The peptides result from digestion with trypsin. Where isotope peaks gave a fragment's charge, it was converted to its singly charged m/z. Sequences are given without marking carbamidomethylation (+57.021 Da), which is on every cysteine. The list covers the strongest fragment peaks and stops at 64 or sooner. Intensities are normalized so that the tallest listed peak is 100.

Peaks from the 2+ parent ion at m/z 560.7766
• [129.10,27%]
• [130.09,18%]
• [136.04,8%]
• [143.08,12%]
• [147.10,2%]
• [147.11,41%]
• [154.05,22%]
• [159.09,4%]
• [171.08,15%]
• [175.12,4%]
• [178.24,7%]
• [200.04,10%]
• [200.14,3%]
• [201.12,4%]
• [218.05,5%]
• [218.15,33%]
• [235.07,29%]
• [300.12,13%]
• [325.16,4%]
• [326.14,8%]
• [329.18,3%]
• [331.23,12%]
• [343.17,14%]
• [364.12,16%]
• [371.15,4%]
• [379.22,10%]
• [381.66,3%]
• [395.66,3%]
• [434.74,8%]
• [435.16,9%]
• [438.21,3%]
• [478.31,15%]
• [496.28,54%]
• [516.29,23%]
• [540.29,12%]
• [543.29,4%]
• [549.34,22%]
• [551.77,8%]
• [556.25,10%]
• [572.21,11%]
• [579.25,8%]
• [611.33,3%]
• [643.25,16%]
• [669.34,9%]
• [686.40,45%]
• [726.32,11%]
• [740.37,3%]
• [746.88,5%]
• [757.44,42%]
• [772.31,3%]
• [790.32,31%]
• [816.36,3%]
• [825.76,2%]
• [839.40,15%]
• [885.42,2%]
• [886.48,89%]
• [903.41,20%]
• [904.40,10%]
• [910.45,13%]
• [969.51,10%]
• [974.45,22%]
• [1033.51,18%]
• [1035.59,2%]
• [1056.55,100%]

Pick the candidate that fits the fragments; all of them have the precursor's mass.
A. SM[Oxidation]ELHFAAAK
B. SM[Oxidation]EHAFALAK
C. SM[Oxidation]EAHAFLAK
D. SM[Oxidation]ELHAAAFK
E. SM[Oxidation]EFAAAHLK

(C)
A count of matched b and y ions gives 10 for A, 15 for B, 18 for C, 8 for D and 8 for E.

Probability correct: 0.99
Ion assignments: y(1)-H2O = 129.10 | y(1)-NH3 = 130.09 | y(1) = 147.11 | b(2)-CH4SO = 171.08 | y(2)-H2O = 200.14 | y(2)-NH3 = 201.12 | y(2) = 218.15 | b(2) = 235.07 | b(3)-CH4SO = 300.12 | y(3) = 331.23 | b(3) = 364.12 | b(4)-CH4SO = 371.15 | y(7)²⁺ = 379.22 | b(7)²⁺ = 395.66 | y(8)-H2O²⁺ = 434.74 | b(4) = 435.16 | y(5) = 549.34 | prec-H2O²⁺ = 551.77 | b(5) = 572.21 | b(6)-CH4SO = 579.25 | b(6) = 643.25 | y(6) = 686.40 | b(7)-CH4SO = 726.32 | y(7) = 757.44 | b(7)-H2O = 772.31 | b(7) = 790.32 | b(8)-CH4SO = 839.40 | y(8) = 886.48 | b(8) = 903.41 | b(9)-CH4SO = 910.45 | y(9)-CH4SO = 969.51 | b(9) = 974.45 | y(9) = 1033.51